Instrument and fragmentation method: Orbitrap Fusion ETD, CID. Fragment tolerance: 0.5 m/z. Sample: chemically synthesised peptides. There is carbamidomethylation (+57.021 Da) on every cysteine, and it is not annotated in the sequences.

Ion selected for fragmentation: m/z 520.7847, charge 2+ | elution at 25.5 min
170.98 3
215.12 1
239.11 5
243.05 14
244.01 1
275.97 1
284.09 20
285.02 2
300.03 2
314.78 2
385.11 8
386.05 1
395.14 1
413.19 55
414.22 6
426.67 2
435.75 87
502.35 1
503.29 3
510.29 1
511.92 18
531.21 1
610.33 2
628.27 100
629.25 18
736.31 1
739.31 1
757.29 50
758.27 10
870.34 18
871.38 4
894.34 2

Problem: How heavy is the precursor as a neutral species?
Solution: The m/z less the proton mass (1.00728), all multiplied by 2, is 1039.555 Da.

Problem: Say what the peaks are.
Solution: 628.27 = y6, 314.78 = y6(2+), 757.29 = y7, 870.34 = y8, 435.75 = y8(2+), 170.98 = b2, 284.09 = b3, 413.19 = b4, 510.29 = b5, 736.31 = b7, 894.34 = b9, 610.33 = y6-18, 739.31 = y7-18, 426.67 = y8-18(2+), 395.14 = b4-18, 385.11 = a4, 511.92 = prec-18(2+), 414.22 = b4 M+1, 629.25 = y6 M+1, 758.27 = y7 M+1, 871.38 = y8 M+1

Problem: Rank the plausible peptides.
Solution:
1. GIIEPPEGTK 0.99

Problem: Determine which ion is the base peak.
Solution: The peak at m/z 628.27 is the ion y6, which here means the last 6 residues (PPEGTK), charge 1+.

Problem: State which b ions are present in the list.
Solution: b2, b3, b4, b5, b7 and b9.

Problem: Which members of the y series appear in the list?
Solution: y6, y7 and y8.

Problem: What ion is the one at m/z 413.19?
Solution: The ion b4 accounts for m/z 413.19: the first 4 residues (GIIE), charge 1+.